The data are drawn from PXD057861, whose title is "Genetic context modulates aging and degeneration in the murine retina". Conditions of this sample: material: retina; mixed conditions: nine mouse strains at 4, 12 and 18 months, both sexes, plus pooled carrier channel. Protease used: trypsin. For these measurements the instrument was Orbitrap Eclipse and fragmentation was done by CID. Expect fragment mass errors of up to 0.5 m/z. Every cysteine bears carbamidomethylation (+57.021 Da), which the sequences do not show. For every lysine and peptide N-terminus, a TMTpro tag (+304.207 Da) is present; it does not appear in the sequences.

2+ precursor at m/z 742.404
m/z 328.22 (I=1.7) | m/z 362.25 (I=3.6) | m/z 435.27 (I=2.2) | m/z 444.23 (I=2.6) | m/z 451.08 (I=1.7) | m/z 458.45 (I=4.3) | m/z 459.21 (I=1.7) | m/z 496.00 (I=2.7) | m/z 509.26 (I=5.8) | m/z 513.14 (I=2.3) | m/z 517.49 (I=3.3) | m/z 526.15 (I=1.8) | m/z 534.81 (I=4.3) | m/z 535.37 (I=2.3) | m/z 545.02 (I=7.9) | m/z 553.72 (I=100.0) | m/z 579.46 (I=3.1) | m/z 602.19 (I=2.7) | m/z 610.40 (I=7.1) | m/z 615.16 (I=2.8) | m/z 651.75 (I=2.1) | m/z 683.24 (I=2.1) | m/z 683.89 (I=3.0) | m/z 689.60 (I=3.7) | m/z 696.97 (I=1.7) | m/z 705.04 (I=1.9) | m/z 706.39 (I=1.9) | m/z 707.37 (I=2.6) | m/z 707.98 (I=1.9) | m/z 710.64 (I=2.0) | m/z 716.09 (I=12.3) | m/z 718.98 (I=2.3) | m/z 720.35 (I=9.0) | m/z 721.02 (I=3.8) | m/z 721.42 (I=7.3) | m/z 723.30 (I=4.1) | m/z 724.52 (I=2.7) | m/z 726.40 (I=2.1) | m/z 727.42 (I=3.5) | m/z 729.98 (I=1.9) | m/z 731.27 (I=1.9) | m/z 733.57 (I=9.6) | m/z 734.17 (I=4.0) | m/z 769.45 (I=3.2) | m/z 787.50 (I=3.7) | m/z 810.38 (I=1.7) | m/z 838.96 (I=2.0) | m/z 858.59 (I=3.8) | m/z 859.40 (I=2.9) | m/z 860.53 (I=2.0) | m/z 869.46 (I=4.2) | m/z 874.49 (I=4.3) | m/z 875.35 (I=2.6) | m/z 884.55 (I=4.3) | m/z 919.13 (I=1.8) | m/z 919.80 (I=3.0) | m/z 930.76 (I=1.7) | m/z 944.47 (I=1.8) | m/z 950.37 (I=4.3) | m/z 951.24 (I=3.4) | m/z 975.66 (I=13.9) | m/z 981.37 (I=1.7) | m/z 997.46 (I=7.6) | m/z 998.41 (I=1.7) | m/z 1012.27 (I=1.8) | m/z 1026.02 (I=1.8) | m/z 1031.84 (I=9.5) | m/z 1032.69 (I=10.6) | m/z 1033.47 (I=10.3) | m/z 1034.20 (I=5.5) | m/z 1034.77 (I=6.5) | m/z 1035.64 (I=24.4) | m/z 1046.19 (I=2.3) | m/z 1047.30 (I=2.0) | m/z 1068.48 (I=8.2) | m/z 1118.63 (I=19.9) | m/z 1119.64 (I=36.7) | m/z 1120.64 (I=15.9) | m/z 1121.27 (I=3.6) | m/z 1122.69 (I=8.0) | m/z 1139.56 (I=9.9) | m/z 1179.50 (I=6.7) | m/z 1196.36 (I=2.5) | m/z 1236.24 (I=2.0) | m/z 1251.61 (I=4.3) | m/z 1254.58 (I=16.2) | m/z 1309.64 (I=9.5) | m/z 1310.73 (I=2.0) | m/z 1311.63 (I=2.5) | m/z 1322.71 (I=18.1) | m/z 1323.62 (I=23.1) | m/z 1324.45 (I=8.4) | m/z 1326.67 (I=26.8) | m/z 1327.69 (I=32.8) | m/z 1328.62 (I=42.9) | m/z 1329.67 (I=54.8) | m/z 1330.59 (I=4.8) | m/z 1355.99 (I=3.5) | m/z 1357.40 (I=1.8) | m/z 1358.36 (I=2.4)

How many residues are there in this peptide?
It contains 11 residues.

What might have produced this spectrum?
GFTMQQAAGLR
Est. probability: 99%

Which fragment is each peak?
874.49 y8, 975.66 y9, 1122.69 y10, 362.25 b1, 509.26 b2, 610.40 b3, 869.46 b5, 997.46 b6, 1068.48 b7, 1139.56 b8, 1309.64 b10, 726.40 y7-NH3, 723.30 b4-H2O, 1179.50 b9-NH3, 733.57 precursor-H2O++, 875.35 y8 isotope, 998.41 b6 isotope, 1310.73 b10 isotope